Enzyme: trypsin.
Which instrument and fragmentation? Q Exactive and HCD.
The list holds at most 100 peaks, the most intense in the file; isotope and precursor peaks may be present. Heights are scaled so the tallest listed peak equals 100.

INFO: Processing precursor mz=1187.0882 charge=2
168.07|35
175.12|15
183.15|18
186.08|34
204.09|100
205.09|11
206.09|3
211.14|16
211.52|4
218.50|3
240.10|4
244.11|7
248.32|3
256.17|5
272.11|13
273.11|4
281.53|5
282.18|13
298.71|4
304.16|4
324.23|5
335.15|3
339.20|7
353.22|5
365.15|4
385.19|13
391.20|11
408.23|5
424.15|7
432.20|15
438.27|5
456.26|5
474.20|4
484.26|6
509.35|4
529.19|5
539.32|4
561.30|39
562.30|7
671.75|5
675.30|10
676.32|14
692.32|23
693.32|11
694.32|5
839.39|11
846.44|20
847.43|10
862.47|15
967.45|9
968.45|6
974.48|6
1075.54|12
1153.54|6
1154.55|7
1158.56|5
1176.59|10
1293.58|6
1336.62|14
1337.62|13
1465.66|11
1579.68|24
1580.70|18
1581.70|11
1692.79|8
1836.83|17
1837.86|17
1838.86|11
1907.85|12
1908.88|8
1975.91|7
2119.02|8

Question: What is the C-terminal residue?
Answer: Arginine [R].

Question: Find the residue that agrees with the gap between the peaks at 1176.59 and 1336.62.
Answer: Measured gap 160.03 versus residue mass 160.03: a match to cysteine (C) with carbamidomethylation.

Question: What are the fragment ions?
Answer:
y1+: 175.12
y2+: 304.16
y3+: 391.20
y5+: 561.30
y6+: 676.32
y8+: 846.44
y9+: 974.48
y10+: 1075.54
y11+: 1176.59
y12+: 1336.62
y13+: 1465.66
y14+: 1579.68
y15+: 1692.79
y17+: 1836.83
y18+: 1907.85
y22++: 1158.56
b3+: 256.17
b4+: 353.22
int PLA: 282.18
int PLAG: 339.20
y5+ 13C: 562.30
y12+ 13C: 1337.62
y14+ 13C: 1580.70
y14+ 13C2: 1581.70

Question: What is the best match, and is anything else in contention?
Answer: GVVPLAGSINEC[Carbamidomethyl]TTQGLDGLSER [secure]